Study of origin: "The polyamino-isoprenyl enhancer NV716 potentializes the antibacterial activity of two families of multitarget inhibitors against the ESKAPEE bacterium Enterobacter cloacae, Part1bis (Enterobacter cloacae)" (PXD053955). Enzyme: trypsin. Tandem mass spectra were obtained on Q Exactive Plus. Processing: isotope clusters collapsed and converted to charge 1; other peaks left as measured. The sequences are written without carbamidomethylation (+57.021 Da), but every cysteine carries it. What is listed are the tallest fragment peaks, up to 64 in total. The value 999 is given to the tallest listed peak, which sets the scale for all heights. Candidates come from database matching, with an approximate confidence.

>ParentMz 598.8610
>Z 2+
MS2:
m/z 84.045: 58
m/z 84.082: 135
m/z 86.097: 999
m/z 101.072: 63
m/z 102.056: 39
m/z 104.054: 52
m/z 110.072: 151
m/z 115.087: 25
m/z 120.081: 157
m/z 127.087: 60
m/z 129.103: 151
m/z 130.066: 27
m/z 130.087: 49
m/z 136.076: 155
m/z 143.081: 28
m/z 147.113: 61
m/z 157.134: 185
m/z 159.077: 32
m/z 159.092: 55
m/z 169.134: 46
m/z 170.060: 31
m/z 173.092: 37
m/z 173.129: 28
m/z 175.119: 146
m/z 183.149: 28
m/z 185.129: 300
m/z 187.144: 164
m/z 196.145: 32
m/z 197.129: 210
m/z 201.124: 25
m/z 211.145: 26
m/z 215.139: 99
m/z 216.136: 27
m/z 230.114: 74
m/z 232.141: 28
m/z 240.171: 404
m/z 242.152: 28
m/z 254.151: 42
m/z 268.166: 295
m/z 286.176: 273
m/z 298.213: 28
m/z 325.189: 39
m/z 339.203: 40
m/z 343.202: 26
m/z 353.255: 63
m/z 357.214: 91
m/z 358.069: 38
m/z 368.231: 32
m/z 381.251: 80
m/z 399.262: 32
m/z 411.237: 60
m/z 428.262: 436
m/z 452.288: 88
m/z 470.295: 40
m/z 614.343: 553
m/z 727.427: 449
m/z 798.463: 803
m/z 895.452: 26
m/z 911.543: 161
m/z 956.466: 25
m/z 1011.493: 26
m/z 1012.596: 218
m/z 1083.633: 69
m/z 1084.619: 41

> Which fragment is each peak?
Imm-L/I 86.097
a2 157.134
Imm-W 159.092
int PV-CO 169.134
int AT 173.092
y1 175.119
b2 185.129
int TI-CO 187.144
int PV 197.129
int TI 215.139
y2 232.141
int PVG 254.151
b3-H2O 268.166
b3 286.176
int IAL 298.213
int ATIA 357.214
b4-H2O 381.251
b4 399.262
y4-NH3 411.237
y4 428.262
b5-H2O 452.288
b5 470.295
y5 614.343
y6 727.427
y7 798.463
y8 911.543
y9 1012.596
y10 1083.633

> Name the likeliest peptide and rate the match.
IATIALWPVGR (99%)